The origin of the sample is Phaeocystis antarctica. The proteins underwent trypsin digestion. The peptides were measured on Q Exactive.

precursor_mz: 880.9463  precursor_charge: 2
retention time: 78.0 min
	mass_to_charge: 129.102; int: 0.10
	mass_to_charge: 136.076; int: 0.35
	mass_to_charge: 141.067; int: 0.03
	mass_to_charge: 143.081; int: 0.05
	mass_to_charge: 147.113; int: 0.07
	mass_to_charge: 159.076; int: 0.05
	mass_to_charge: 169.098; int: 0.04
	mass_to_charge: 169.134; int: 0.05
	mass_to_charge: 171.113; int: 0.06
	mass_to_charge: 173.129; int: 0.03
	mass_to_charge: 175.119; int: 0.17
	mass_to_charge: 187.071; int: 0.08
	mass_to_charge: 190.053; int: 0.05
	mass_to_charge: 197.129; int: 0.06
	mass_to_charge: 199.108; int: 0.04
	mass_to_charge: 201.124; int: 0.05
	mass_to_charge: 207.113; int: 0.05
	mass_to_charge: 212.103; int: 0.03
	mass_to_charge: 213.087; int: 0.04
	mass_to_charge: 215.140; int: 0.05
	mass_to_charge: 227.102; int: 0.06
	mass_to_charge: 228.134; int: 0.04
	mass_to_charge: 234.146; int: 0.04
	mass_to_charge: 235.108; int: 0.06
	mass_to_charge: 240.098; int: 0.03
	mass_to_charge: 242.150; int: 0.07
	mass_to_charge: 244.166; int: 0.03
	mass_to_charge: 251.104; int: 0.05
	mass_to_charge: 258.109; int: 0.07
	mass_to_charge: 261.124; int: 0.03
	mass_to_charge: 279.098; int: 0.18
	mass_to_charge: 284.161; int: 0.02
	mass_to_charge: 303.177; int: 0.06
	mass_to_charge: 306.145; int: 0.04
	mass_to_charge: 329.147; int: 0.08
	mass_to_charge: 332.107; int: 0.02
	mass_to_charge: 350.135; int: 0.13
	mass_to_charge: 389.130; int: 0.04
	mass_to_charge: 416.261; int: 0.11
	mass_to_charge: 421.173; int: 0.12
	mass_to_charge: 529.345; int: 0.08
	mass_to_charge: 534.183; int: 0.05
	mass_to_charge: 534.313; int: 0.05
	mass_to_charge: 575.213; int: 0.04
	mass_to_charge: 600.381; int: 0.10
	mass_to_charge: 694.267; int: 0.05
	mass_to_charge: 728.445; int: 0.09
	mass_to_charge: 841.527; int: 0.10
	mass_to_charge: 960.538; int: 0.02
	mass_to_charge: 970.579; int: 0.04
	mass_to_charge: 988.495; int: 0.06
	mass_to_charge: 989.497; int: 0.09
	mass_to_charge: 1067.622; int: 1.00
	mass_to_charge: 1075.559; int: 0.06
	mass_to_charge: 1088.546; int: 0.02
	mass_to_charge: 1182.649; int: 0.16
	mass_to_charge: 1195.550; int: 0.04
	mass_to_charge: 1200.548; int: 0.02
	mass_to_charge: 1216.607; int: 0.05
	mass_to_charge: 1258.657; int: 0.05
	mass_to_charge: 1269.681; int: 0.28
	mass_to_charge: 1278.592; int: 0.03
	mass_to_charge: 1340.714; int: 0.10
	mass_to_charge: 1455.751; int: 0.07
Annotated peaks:
y1: 175.119
y2: 303.177
y3: 416.261
y4: 529.345
y5: 600.381
y6: 728.445
y7: 841.527
y8: 970.579
y9: 1067.622
y9(2+): 534.313
y10: 1182.649
y11: 1269.681
y12: 1340.714
y13: 1455.751
b2: 143.081
b3: 306.145
b4: 421.173
b7: 694.267
internal-AS-H2O: 141.067
internal-AS: 159.076
internal-DA: 187.071
internal-PE-CO: 199.108
internal-AY-CO: 207.113
internal-DP: 213.087
internal-PE: 227.102
internal-AY: 235.108
internal-LQ: 242.150
internal-YD-CO: 251.104
internal-YD: 279.098
internal-AYD: 350.135
internal-DASD: 389.130
Imm-Y: 136.076
Assignment: AAYDASDPELQALLQR (0.99)
Elemental formula: C76H121N21O27
Calculated monoisotopic mass: 1759.8741 Da
Precursor error: +2.3 ppm
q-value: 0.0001
From protein: Histidinol dehydrogenase (PANT1444_LOCUS15203, A0A7S0F0K3)
Observed mass: 1759.878 Da
Residues the ladder does not order: none